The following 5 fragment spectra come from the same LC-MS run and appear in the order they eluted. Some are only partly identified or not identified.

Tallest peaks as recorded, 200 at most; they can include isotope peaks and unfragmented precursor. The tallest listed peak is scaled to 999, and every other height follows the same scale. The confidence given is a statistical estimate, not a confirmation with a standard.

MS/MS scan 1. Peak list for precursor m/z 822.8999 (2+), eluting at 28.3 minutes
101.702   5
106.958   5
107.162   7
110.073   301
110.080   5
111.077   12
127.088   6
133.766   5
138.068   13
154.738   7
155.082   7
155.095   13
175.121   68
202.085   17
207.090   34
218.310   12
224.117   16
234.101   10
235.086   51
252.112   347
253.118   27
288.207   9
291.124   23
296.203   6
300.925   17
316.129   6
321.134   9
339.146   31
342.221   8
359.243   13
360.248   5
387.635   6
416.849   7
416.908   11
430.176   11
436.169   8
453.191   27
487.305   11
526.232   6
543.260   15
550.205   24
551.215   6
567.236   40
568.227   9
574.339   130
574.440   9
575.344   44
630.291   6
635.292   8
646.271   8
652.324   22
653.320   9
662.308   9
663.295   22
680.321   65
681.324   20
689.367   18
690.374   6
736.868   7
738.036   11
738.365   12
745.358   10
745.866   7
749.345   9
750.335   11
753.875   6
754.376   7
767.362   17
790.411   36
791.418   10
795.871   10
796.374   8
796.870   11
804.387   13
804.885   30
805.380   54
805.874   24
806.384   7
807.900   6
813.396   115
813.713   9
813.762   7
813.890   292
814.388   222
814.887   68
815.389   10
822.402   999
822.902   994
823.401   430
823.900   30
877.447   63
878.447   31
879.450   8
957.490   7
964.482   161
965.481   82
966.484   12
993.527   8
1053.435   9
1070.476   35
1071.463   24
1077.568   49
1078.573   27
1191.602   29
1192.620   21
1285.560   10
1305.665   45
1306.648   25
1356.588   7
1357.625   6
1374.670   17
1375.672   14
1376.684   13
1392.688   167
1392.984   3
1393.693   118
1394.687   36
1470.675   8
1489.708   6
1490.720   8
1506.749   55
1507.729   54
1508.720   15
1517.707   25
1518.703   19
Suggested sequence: HNSNNLSSTDSQALR via the M+1 peak
Confidence: 99%
Other candidates: none
Peak labels: 110.073: immonium H | 111.077: immonium H+i | 175.121: y1 | 202.085: NS internal | 224.117: a2 | 234.101: b2-H2O | 235.086: b2-NH3 | 252.112: b2 | 253.118: b2+i | 288.207: y2 | 316.129: NSN internal | 321.134: b3-H2O | 339.146: b3 | 342.221: y3-NH3 | 359.243: y3 | 360.248: y3+i | 430.176: NSNN internal | 453.191: b4 | 487.305: y4 | 550.205: b5-NH3 | 567.236: b5 | 574.339: y5 | 575.344: y5+i | 652.324: a6 | 662.308: b6-H2O | 663.295: b6-NH3 | 680.321: b6 | 681.324: b6+i | 689.367: y6 | 690.374: y6+i | 745.358: y14-NH3^2 | 745.866: y14-NH3^2+i | 749.345: b7-H2O | 753.875: y14^2 | 754.376: y14^2+i | 790.411: y7 | 791.418: y7+i | 813.396: precursor-H2O^2 | 813.890: precursor-NH3^2 | 814.388: precursor-NH3^2+i | 814.887: precursor-NH3^2+2i | 815.389: precursor-NH3^2+3i | 822.402: precursor^2 | 822.902: precursor^2+i | 823.401: precursor^2+2i | 823.900: precursor^2+3i | 877.447: y8 | 878.447: y8+i | 879.450: y8+2i | 964.482: y9 | 965.481: y9+i | 966.484: y9+2i | 1053.435: b10-NH3 | 1077.568: y10 | 1078.573: y10+i | 1191.602: y11 | 1285.560: b12 | 1305.665: y12 | 1356.588: b13 | 1374.670: y13-H2O | 1375.672: y13-H2O+i | 1376.684: y13-H2O+2i | 1392.688: y13 | 1393.693: y13+i | 1394.687: y13+2i | 1489.708: y14-NH3 | 1490.720: y14-NH3+i

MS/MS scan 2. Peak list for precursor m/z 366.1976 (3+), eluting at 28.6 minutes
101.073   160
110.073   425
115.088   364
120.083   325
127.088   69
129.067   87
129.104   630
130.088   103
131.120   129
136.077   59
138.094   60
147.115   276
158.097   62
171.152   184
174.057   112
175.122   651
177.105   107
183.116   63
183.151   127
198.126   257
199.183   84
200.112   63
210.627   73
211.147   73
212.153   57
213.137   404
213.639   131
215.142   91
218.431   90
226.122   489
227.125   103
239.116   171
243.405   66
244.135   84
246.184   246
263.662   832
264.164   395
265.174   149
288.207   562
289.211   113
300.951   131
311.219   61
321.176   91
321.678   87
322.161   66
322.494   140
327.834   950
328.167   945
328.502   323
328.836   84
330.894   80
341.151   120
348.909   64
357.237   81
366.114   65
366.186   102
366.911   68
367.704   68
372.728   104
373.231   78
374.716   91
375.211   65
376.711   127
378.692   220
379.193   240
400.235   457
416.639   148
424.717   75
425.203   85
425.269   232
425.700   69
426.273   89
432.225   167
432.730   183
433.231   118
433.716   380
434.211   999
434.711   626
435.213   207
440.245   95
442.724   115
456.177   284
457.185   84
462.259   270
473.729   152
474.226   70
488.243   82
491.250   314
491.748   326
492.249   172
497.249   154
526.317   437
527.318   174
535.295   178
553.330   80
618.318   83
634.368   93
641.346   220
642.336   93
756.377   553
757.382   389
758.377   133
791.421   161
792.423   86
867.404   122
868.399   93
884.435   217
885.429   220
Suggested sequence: IPEMIAFM[+15.9949]K via the M+1 peak
Confidence: 70%
Other candidates: IPEM[+15.9949]IAFMK via the M+1 peak 15%; something else 15%
Localization is not certain.
Peak labels for the leading candidate: 120.083: immonium F | 129.104: y1-H2O | 130.088: y1-NH3 | 147.115: y1 | 183.151: a2 | 211.147: b2 | 328.167: y8^3 | 328.502: y8^3+i | 328.836: y8^3+2i | 378.692: y6^2 | 379.193: y6^2+i | 434.211: y7-H2O^2 | 434.711: y7-H2O^2+i | 435.213: y7-H2O^2+2i | 491.748: y8^2 | 492.249: y8^2+i | 756.377: y6 | 757.382: y6+i | 867.404: y7-H2O | 868.399: y7-H2O+i | 885.429: y7

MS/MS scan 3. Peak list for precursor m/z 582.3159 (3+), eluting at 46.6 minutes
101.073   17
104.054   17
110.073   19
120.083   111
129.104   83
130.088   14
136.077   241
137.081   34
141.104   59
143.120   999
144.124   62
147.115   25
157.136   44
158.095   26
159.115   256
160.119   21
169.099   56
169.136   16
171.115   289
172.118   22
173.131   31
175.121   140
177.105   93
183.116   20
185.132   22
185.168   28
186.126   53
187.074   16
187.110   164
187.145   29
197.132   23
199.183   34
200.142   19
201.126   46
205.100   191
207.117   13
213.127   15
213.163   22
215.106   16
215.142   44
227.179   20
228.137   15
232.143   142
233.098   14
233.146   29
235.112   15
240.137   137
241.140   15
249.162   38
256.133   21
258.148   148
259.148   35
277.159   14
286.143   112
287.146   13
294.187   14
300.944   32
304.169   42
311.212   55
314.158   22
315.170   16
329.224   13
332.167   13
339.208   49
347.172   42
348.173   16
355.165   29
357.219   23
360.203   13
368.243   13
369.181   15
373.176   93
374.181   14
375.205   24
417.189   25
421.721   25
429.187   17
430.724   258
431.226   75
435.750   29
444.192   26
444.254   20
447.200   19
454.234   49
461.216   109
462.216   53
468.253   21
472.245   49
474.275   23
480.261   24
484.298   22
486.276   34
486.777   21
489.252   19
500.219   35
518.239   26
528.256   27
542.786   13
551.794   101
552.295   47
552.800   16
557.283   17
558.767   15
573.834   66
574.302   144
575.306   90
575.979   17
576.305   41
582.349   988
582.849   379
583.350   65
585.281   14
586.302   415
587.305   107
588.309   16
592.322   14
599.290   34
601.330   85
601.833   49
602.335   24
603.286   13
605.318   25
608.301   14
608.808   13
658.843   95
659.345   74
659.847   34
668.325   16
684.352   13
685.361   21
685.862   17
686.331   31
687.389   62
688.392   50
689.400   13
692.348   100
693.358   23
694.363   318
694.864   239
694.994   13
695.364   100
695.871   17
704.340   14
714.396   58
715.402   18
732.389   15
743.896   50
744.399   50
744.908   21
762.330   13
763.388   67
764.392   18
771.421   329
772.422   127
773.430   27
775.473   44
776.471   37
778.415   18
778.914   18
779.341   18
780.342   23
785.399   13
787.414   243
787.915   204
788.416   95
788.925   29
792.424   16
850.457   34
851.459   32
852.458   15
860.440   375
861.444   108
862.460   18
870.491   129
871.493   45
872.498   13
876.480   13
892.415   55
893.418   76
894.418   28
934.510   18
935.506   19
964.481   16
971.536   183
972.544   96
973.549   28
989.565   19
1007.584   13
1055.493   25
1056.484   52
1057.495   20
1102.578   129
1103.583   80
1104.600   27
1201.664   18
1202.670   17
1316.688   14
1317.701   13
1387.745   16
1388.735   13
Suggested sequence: GISVADVMTVGKPGQER via the M+1 peak
Confidence: 99%
Other candidates: none
Peak labels: 101.073: immonium Q | 104.054: immonium M | 143.120: a2 | 144.124: a2+i | 158.095: y1-NH3 | 159.115: SV-CO internal | 160.119: SV-CO internal+i | 169.099: SV-H2O internal | 171.115: b2 | 172.118: b2+i | 173.131: IS-CO internal | 175.121: y1 | 183.116: IS-H2O internal | 186.126: GK internal | 187.074: AD internal | 187.110: SV internal | 201.126: IS internal | 215.106: DV internal | 233.098: MT internal | 240.137: b3-H2O | 241.140: b3-H2O+i | 258.148: b3 | 286.143: VAD internal | 287.146: VAD internal+i | 304.169: y2 | 314.158: VMT-H2O internal | 329.224: a4 | 332.167: VMT internal | 339.208: b4-H2O | 357.219: b4 | 373.176: SVAD internal | 374.181: SVAD internal+i | 435.750: y8^2 | 447.200: DVMT internal | 486.276: y9^2 | 486.777: y9^2+i | 489.252: y4 | 542.786: y10-H2O^2 | 551.794: y10^2 | 552.295: y10^2+i | 552.800: y10^2+2i | 575.979: precursor-H2O^3 | 586.302: y5 | 587.305: y5+i | 588.309: y5+2i | 592.322: y11-H2O^2 | 601.330: y11^2 | 601.833: y11^2+i | 602.335: y11^2+2i | 658.843: y12^2 | 659.345: y12^2+i | 659.847: y12^2+2i | 685.361: y13-H2O^2 | 685.862: y13-H2O^2+i | 694.363: y13^2 | 694.864: y13^2+i | 695.364: y13^2+2i | 695.871: y13^2+3i | 714.396: y6 | 715.402: y6+i | 743.896: y14^2 | 744.399: y14^2+i | 771.421: y7 | 772.422: y7+i | 773.430: y7+2i | 778.415: y15-H2O^2 | 778.914: y15-H2O^2+i | 787.414: y15^2 | 787.915: y15^2+i | 788.416: y15^2+2i | 788.925: y15^2+3i | 870.491: y8 | 871.493: y8+i | 872.498: y8+2i | 971.536: y9 | 972.544: y9+i | 973.549: y9+2i | 1102.578: y10 | 1103.583: y10+i | 1316.688: y12 | 1317.701: y12+i

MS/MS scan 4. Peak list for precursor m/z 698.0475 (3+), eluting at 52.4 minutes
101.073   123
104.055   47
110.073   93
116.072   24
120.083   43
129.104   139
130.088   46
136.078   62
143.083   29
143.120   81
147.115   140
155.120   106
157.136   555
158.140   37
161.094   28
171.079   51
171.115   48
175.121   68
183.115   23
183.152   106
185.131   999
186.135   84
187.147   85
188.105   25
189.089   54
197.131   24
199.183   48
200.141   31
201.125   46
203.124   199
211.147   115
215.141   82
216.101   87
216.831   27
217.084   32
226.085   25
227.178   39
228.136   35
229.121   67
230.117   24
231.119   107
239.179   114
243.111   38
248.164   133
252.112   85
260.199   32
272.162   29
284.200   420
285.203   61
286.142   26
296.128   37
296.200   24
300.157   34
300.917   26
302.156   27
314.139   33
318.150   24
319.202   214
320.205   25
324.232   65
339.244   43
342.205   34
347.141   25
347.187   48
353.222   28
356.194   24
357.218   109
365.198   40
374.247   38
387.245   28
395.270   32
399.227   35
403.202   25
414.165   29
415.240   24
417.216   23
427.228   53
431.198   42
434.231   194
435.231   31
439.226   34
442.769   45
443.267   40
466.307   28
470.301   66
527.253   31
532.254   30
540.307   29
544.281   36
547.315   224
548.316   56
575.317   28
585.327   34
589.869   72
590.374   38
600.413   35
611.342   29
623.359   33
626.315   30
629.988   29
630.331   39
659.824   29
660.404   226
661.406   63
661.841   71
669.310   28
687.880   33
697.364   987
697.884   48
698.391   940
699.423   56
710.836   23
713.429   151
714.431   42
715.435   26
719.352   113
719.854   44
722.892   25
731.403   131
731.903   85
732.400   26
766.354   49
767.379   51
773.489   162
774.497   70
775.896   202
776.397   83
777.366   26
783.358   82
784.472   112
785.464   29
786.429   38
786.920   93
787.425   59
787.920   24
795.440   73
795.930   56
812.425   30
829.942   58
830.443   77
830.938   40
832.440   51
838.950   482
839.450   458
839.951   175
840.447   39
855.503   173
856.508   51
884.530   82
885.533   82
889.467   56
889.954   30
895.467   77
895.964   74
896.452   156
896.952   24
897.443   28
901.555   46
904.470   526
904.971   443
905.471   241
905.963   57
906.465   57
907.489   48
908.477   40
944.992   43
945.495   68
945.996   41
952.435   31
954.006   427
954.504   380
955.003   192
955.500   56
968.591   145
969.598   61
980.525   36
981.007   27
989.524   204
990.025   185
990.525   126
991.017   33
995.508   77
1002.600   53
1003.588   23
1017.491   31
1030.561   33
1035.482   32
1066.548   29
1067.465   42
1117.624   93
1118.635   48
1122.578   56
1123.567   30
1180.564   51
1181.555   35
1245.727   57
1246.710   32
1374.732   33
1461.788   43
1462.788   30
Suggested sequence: LAVMSQSEKDTQLLLDATK via the M+1 peak
Confidence: 99%
Other candidates: none
Peak labels: 101.073: immonium Q | 104.055: immonium M | 116.072: y2-NH3^2 | 129.104: y1-H2O | 130.088: y1-NH3 | 143.120: AV-CO internal | 147.115: y1 | 157.136: a2 | 158.140: a2+i | 171.115: AV internal | 185.131: b2 | 186.135: b2+i | 188.105: SQ-CO internal | 189.089: SE-CO internal | 199.183: LL-CO internal | 201.125: LD-CO internal | 203.124: VM-CO internal | 216.101: SQ internal | 217.084: SE internal | 227.178: LL internal | 229.121: LD internal | 230.117: TQ internal | 231.119: VM internal | 248.164: y2 | 284.200: b3 | 285.203: b3+i | 300.157: LDA internal | 302.156: AVM internal | 318.150: VMS internal | 319.202: y3 | 320.205: y3+i | 342.205: LLD internal | 347.141: MSQ internal | 387.245: y7^2 | 415.240: b4 | 434.231: y4 | 435.231: y4+i | 547.315: y5 | 548.316: y5+i | 623.359: y11^2 | 630.331: b6 | 659.824: b12^2 | 660.404: y6 | 661.406: y6+i | 687.880: y12^2 | 722.892: y13-NH3^2 | 731.403: y13^2 | 731.903: y13^2+i | 732.400: y13^2+2i | 773.489: y7 | 774.497: y7+i | 786.429: y14-H2O^2 | 786.920: y14-NH3^2 | 787.425: y14-NH3^2+i | 787.920: y14-NH3^2+2i | 795.440: y14^2 | 829.942: y15-H2O^2 | 830.443: y15-NH3^2 | 830.938: y15-NH3^2+i | 838.950: y15^2 | 839.450: y15^2+i | 839.951: y15^2+2i | 840.447: y15^2+3i | 895.467: y16-H2O^2 | 895.964: y16-H2O^2+i | 901.555: y8 | 904.470: y16^2 | 904.971: y16^2+i | 905.471: y16^2+2i | 944.992: y17-H2O^2 | 945.495: y17-NH3^2 | 945.996: y17-NH3^2+i | 954.006: y17^2 | 954.504: y17^2+i | 955.003: y17^2+2i | 955.500: y17^2+3i | 980.525: y18-H2O^2 | 981.007: y18-NH3^2 | 989.524: y18^2 | 990.025: y18^2+i | 990.525: y18^2+2i | 1002.600: y9 | 1117.624: y10 | 1118.635: y10+i | 1245.727: y11 | 1461.788: y13 | 1462.788: y13+i

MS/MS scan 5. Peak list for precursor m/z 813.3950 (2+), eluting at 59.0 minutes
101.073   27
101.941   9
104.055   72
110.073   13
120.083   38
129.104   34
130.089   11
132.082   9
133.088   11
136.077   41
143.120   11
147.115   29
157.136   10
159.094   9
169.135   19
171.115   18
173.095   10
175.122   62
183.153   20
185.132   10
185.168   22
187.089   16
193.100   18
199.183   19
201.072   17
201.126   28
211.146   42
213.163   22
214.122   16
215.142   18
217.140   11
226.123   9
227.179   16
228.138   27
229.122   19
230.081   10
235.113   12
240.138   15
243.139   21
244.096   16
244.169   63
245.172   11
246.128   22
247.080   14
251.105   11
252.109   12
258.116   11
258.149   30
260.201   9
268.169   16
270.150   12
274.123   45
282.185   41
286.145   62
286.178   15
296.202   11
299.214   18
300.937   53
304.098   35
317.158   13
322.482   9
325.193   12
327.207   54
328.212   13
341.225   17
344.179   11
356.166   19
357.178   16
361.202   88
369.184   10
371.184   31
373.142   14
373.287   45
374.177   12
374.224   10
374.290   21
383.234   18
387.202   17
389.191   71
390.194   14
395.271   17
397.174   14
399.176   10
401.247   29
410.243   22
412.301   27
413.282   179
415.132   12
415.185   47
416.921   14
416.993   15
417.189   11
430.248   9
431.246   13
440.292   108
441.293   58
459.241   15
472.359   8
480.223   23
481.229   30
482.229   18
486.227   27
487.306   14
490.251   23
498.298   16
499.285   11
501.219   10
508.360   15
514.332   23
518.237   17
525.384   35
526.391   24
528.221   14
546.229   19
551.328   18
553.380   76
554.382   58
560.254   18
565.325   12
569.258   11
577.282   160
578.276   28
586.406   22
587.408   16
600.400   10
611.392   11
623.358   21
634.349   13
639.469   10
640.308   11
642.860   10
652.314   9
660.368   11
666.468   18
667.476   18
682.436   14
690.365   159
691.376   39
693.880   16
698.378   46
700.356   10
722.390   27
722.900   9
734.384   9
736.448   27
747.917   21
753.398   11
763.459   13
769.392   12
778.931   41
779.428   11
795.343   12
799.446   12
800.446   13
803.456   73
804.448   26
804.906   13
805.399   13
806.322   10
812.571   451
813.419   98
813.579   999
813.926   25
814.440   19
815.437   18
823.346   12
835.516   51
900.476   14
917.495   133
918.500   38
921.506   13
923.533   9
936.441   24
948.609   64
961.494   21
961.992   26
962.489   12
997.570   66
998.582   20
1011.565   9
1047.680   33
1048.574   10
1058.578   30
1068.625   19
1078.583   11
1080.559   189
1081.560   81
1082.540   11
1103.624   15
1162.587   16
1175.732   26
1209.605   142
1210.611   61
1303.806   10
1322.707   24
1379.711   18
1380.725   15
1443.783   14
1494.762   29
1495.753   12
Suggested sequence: MN[+0.9840]GLEYNIISEWR
Confidence: 99%
Other candidates: none
Peak labels: 104.055: immonium M | 136.077: immonium Y | 159.094: immonium W | 175.122: y1 | 247.080: b2 | 286.145: N[+0.9840]GL internal | 304.098: b3 | 344.179: y2-NH3 | 361.202: y2 | 389.191: a4 | 390.194: a4+i | 399.176: b4-H2O | 415.185: N[+0.9840]GLE internal | 417.189: b4 | 490.251: y3 | 518.237: a5 | 528.221: b5-H2O | 546.229: b5 | 560.254: y4-NH3 | 577.282: y4 | 690.365: y5 | 795.343: a7 | 803.456: y6 | 823.346: b7 | 900.476: y7-NH3 | 917.495: y7 | 918.500: y7+i | 1080.559: y8 | 1081.560: y8+i | 1209.605: y9 | 1210.611: y9+i | 1379.711: y11 | 1380.725: y11+i

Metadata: Recorded for this sample: material: bacterial cells; medium: meat simulation medium; time: exponential growth phase. Enzyme used for proteolysis: trypsin. The instrument in this experiment was Q Exactive HF-X; ions were fragmented by HCD.